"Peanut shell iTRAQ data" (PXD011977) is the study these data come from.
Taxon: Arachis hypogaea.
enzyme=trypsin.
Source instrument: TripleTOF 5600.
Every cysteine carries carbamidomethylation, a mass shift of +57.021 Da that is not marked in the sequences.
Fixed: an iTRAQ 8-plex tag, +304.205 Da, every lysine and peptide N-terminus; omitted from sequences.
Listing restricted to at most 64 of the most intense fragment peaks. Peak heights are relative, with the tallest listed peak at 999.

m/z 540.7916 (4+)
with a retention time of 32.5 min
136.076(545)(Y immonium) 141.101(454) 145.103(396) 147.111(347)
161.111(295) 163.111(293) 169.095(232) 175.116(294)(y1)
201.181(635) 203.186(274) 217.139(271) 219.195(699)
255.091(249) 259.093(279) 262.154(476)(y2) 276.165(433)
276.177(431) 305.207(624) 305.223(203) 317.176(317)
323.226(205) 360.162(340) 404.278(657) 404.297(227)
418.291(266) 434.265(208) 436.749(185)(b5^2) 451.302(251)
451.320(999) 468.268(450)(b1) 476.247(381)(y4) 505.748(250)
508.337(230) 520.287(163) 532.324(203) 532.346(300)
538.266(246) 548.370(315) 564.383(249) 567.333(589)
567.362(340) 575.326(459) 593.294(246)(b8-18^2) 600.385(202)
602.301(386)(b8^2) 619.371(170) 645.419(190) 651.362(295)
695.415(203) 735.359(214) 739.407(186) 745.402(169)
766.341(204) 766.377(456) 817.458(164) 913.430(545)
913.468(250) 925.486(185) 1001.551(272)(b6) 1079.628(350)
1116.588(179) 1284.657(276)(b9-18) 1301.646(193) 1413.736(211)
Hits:
- YVPHAEDSVLGIVVDSR (90%)
Precursor mass error: -7.2 ppm
Explained intensity: 17%
Cleavages seen: 7 of 16
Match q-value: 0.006
Order not fixed by the main ion series: V2-A5, D7-S8, V9-V13, V14-D15